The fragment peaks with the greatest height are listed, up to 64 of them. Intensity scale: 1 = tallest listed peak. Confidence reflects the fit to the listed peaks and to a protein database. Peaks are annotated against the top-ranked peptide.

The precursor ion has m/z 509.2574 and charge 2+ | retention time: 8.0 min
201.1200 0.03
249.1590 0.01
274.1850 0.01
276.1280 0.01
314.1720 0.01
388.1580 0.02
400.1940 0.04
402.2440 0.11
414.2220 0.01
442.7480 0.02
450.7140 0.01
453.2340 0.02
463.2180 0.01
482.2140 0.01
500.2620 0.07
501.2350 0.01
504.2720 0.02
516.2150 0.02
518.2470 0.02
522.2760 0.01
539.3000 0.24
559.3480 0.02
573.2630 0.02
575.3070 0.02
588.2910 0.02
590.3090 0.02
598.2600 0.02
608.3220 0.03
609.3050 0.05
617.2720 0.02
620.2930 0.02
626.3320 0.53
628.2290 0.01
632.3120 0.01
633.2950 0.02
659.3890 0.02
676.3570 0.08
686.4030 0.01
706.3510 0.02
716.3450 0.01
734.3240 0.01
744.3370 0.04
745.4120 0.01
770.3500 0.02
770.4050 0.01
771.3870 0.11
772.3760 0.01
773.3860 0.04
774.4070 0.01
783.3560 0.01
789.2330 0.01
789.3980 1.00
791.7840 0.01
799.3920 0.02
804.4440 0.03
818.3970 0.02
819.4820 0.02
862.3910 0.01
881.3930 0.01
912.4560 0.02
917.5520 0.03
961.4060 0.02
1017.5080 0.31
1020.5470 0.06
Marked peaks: 274.1850 [y2] | 402.2440 [y3] | 539.3000 [y4] | 626.3320 [y5] | 789.3980 [y6] | 744.3370 [b6] | 522.2760 [y4-NH3] | 608.3220 [y5-H2O] | 609.3050 [y5-NH3] | 771.3870 [y6-H2O] | 772.3760 [y6-NH3] | 598.2600 [b5-H2O] | 201.1200 [a2] | 1017.5080 [precursor] | 388.1580 [YSH internal] | 516.2150 [YSHQ internal]
Putative peptide: DIYSHQVR
Est. probability: 99%
Lower-ranked matches: none
Mass error: -3.6 ppm
Matched intensity: 72%
Bonds covered: 5 of 7
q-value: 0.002
Termini: one end was not made by the enzyme
Order taken from the database: D1-I2, V7-R8

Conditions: enzyme=trypsin. Instrument of acquisition: timsTOF Pro.